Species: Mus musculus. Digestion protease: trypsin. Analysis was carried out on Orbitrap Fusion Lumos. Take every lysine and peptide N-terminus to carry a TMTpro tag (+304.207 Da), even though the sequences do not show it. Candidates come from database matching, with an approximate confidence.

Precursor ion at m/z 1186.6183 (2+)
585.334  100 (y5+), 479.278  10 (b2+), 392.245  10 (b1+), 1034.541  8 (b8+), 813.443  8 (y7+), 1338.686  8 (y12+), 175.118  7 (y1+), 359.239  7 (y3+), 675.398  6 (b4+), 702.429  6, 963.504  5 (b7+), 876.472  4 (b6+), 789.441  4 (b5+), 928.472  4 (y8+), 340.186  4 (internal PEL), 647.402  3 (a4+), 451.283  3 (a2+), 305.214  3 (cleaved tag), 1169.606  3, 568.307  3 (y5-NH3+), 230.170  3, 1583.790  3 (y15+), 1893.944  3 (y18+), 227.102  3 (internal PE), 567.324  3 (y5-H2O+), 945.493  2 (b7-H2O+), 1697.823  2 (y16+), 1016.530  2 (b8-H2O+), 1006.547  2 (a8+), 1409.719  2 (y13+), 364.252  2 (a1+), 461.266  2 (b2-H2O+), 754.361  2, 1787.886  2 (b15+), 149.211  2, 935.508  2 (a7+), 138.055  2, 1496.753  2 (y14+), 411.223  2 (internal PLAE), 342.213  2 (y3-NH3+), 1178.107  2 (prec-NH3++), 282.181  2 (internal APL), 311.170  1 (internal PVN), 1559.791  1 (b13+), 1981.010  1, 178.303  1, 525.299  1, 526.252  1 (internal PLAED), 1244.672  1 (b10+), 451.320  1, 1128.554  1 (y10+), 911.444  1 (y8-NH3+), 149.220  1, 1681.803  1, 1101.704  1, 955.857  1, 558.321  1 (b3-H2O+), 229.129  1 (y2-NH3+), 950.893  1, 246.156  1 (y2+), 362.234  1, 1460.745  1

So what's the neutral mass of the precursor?
Applying (m/z − 1.00728) × 2 yields 2371.222 Da.

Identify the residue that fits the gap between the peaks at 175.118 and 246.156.
Delta = 71.038; match: alanine (A) (residue mass 71.037).

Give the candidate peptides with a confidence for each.
#1 SSPVNSSAPLAEDIDPELAR 0.99